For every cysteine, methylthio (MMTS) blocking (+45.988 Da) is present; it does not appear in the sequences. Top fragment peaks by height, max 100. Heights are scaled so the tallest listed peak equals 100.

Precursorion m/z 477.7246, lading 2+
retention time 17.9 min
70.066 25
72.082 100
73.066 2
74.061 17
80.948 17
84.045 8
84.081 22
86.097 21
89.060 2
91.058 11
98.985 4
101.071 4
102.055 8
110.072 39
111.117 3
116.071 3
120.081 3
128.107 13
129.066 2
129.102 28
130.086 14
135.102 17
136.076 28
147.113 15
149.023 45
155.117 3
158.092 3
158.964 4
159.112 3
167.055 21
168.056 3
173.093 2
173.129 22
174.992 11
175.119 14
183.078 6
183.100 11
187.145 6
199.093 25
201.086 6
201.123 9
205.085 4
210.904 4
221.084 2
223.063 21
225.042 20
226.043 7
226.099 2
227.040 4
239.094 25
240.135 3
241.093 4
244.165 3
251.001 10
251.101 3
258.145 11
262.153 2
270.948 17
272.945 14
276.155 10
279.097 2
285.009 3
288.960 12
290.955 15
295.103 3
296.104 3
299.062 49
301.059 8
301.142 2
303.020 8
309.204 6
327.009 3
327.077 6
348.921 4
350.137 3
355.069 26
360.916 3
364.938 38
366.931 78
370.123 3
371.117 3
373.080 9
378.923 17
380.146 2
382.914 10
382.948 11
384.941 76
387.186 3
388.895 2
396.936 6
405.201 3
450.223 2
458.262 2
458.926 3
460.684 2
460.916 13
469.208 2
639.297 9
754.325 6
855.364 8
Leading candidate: VTDYAEEK
Est. probability: 99%
Lower-ranked matches: none in contention
Precursor error: +0.5 ppm
Matched intensity: 26%
Backbone bonds with an ion: 6 of 7
Source protein: Huntingtin-interacting protein K (HYPK, Q9NX55)
Location: 38-45
Order not fixed by the main ion series: Y4-A5
Assigned peaks: 147.113: y1+, 276.155: y2+, 405.201: y3+, 639.297: y5+, 754.325: y6+, 855.364: y7+, 201.123: b2+, 129.102: y1-H2O+, 130.086: y1-NH3+, 258.145: y2-H2O+, 387.186: y3-H2O+, 173.129: a2+, 469.208: precursor-NH3++, 72.082: Imm-V, 74.061: Imm-T, 84.045: Imm-E-H2O, 84.081: Imm-K-NH3, 102.055: Imm-E, 136.076: Imm-Y

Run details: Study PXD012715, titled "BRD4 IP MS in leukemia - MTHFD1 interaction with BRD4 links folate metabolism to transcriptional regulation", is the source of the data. The specimen is from Homo sapiens. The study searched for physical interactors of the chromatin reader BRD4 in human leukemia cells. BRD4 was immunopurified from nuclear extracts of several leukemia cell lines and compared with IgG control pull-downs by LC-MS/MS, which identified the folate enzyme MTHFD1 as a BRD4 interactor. Conditions of this sample: material: nuclear extract of leukemia cells; extract: BRD4 immunopurification, on-bead digest. Peptides were produced with trypsin as the protease. The fragmentation method was HCD, and the measurements were made on Q Exactive.